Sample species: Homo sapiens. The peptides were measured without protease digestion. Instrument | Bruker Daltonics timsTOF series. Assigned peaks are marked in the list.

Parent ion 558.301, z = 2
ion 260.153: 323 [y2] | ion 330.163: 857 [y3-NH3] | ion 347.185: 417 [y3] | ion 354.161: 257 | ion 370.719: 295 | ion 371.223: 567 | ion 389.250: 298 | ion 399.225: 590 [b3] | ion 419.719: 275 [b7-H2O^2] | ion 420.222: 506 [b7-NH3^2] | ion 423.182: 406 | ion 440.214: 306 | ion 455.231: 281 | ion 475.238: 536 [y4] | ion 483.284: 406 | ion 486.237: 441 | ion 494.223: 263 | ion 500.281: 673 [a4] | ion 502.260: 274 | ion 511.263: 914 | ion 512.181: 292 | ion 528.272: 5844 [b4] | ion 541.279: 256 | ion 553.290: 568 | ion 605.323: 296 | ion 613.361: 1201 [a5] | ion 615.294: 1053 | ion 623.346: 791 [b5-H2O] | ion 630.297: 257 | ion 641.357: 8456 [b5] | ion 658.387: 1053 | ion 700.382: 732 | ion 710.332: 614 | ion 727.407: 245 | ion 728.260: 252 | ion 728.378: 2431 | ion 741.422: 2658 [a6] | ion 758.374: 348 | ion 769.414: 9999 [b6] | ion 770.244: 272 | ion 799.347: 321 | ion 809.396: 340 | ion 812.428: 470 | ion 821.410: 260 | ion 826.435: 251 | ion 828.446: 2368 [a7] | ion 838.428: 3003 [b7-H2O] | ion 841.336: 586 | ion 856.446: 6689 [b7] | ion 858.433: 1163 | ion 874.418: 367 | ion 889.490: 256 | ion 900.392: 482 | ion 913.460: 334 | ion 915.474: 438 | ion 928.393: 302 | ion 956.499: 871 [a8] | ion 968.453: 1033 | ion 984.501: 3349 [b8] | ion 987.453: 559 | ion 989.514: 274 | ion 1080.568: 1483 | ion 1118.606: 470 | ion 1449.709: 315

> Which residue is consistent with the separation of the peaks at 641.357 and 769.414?
The separation is 128.057, consistent with glutamine (Q) at residue mass 128.059.

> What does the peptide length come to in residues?
Number of residues: 9.

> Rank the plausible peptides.
EIRELQSQI (0.99)

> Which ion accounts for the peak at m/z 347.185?
It is y3 at m/z 347.185: the last 3 residues (SQI), charge 1+.